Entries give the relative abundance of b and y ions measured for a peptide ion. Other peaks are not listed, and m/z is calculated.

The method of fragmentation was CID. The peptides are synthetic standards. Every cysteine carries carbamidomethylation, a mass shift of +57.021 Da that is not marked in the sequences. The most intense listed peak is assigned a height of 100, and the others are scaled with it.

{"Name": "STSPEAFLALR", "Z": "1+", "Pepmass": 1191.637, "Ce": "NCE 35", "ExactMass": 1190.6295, "mz": [359.240, 373.172, 472.324, 502.214, 573.251, 619.393, 690.430, 720.320, 819.472, 833.404, 904.441, 916.525, 1003.557, 1017.525, 1104.605], "intensity": [1.8, 0.7, 3.8, 2.0, 1.8, 6.8, 100.0, 2.9, 1.1, 2.5, 4.1, 26.2, 12.6, 3.7, 2.4], "assignment": ["y3", "b4", "y4", "b5", "b6", "y5", "y6", "b7", "y7", "b8", "b9", "y8", "y9", "b10", "y10"]}

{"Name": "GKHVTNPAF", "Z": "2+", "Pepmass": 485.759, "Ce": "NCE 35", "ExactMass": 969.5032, "mz": [166.086, 186.124, 237.123, 262.153, 323.183, 334.176, 367.701, 393.201, 403.219, 422.251, 448.219, 457.248, 523.299, 549.267, 637.342, 648.335, 734.394, 785.394, 805.432], "intensity": [2.4, 1.3, 1.5, 0.1, 1.0, 14.2, 3.3, 0.2, 100.0, 8.1, 4.8, 0.1, 4.9, 3.8, 11.2, 1.2, 0.6, 2.8, 5.5], "assignment": ["y1", "b2", "y2", "b5^2", "b3", "y3", "b7^2", "y7^2", "b8^2", "b4", "y4", "y8^2", "b5", "y5", "b6", "y6", "b7", "y7", "b8"]}

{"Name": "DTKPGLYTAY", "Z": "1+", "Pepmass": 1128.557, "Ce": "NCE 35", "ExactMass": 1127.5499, "mz": [345.177, 354.166, 442.230, 499.251, 517.229, 612.335, 630.313, 687.335, 775.398, 784.388, 876.446, 912.483, 947.483, 1013.530], "intensity": [0.2, 0.2, 0.5, 1.5, 1.9, 4.0, 0.7, 0.9, 9.5, 100.0, 6.9, 16.1, 18.4, 84.8], "assignment": ["b3", "y3", "b4", "b5", "y4", "b6", "y5", "y6", "b7", "y7", "b8", "y8", "b9", "y9"]}

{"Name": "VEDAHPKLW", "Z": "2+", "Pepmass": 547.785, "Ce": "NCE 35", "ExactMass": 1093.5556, "mz": [229.118, 272.168, 276.624, 318.181, 325.151, 340.698, 344.145, 389.198, 415.182, 433.730, 446.276, 543.329, 552.241, 649.294, 680.388, 751.425, 777.389, 866.452, 890.473, 995.495], "intensity": [22.9, 1.5, 0.3, 40.2, 1.6, 23.5, 24.4, 2.1, 10.5, 51.7, 61.4, 1.5, 100.0, 4.2, 31.4, 19.8, 33.8, 53.1, 32.4, 7.9], "assignment": ["b2", "y4^2", "b5^2", "y2", "b6^2", "y5^2", "b3", "b7^2", "b4", "y7^2", "y3", "y4", "b5", "b6", "y5", "y6", "b7", "y7", "b8", "y8"]}

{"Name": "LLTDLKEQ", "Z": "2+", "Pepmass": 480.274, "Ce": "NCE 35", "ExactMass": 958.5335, "mz": [147.076, 227.175, 259.153, 276.119, 316.666, 328.223, 367.190, 404.214, 407.239, 423.732, 443.250, 517.298, 556.334, 632.325, 684.429, 733.373, 813.472, 846.457], "intensity": [1.0, 32.1, 0.1, 0.6, 0.1, 7.0, 7.4, 7.3, 0.1, 1.0, 4.5, 7.7, 3.8, 12.5, 1.1, 100.0, 3.1, 2.0], "assignment": ["y1", "b2", "y4^2", "y2", "y5^2", "b3", "y6^2", "y3", "b7^2", "y7^2", "b4", "y4", "b5", "y5", "b6", "y6", "b7", "y7"]}

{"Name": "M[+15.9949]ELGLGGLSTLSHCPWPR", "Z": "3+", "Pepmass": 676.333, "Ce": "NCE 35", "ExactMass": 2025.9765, "mz": [272.172, 277.085, 278.156, 390.169, 426.700, 447.191, 458.251, 470.216, 555.304, 560.275, 617.296, 705.851, 715.334, 734.362, 785.374, 787.402, 790.904, 819.414, 852.393, 874.434, 875.956, 878.413, 939.425, 940.478, 975.482, 1052.509, 1088.566, 1153.557, 1240.589, 1472.687], "intensity": [0.9, 7.3, 1.0, 15.0, 2.3, 4.1, 0.9, 1.6, 4.3, 5.7, 2.0, 8.5, 2.0, 44.5, 0.8, 1.0, 15.6, 100.0, 1.8, 0.7, 64.2, 0.5, 2.1, 7.8, 0.5, 0.5, 0.5, 0.8, 0.6, 0.4], "assignment": ["y2", "b2", "y4^2", "b3", "y6^2", "b4", "y3", "y7^2", "y4", "b5", "b6", "y12^2", "y5", "y13^2", "b15^2", "b8", "y14^2", "y15^2", "y6", "b9", "y16^2", "b16^2", "y7", "y17^2", "b10", "y8", "b11", "y9", "y10", "b14"]}

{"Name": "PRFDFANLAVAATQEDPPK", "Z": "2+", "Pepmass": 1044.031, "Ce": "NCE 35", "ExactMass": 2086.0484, "mz": [341.218, 401.230, 456.245, 516.257, 528.272, 566.301, 585.288, 601.819, 620.333, 637.338, 663.325, 677.354, 687.862, 712.873, 713.346, 734.362, 786.407, 814.394, 816.412, 843.920, 848.405, 873.926, 885.431, 917.455, 922.452, 956.468, 961.489, 970.979, 995.505, 1032.526, 1055.537, 1126.574, 1131.595, 1202.632, 1239.658, 1273.669, 1353.701, 1374.716, 1424.738, 1502.775, 1571.806, 1631.818, 1686.833, 1746.845, 1833.902, 1843.897, 1940.950, 1990.003], "intensity": [27.9, 0.2, 1.2, 6.6, 0.3, 0.3, 0.8, 0.1, 0.2, 0.3, 0.9, 0.3, 0.4, 0.3, 0.9, 1.0, 0.8, 3.4, 0.7, 0.3, 1.7, 2.3, 3.7, 0.3, 1.1, 7.3, 3.3, 2.5, 1.8, 4.8, 1.9, 2.6, 10.1, 4.6, 1.5, 4.2, 1.1, 1.2, 1.0, 1.7, 6.0, 7.1, 0.5, 100.0, 0.5, 0.6, 0.1, 0.1], "assignment": ["y3", "b3", "y4", "b4", "y10^2", "b10^2", "y5", "b11^2", "y12^2", "b12^2", "b5", "y13^2", "b13^2", "y14^2", "y6", "b6", "y15^2", "y7", "b15^2", "y16^2", "b7", "b16^2", "y8", "y17^2", "b17^2", "y9", "b8", "b18^2", "y18^2", "b9", "y10", "y11", "b10", "b11", "y12", "b12", "y13", "b13", "y14", "b14", "y15", "b15", "y16", "b16", "y17", "b17", "b18", "y18"]}

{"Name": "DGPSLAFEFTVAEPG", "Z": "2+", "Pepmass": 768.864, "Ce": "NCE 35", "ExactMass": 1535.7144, "mz": [270.108, 302.135, 357.140, 373.172, 470.225, 472.240, 541.262, 573.288, 688.330, 720.356, 817.373, 849.399, 964.441, 996.467, 1065.489, 1067.504, 1164.557, 1180.589, 1235.594, 1267.620, 1364.637, 1364.673], "intensity": [6.3, 2.9, 1.7, 6.3, 2.6, 4.1, 8.9, 8.5, 15.1, 17.8, 8.4, 9.3, 7.2, 6.5, 7.0, 3.1, 18.3, 2.1, 21.2, 3.2, 100.0, 100.0], "assignment": ["b3", "y3", "b4", "y4", "b5", "y5", "b6", "y6", "b7", "y7", "b8", "y8", "b9", "y9", "b10", "y10", "b11", "y11", "b12", "y12", "b13", "y13"]}

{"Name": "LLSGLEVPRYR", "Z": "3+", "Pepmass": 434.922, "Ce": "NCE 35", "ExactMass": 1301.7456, "mz": [175.119, 227.175, 296.172, 314.207, 338.182, 345.706, 371.229, 410.227, 466.769, 483.293, 484.313, 494.283, 495.280, 538.796, 591.336, 595.338, 613.356, 690.405, 809.477], "intensity": [0.2, 15.4, 1.6, 1.2, 0.1, 1.9, 0.2, 2.3, 1.6, 0.1, 0.1, 0.1, 3.9, 100.0, 0.1, 5.5, 0.6, 0.1, 0.1], "assignment": ["y1", "b2", "y4^2", "b3", "y2", "y5^2", "b4", "y6^2", "y7^2", "b9^2", "b5", "y3", "y8^2", "y9^2", "y4", "y10^2", "b6", "y5", "b8"]}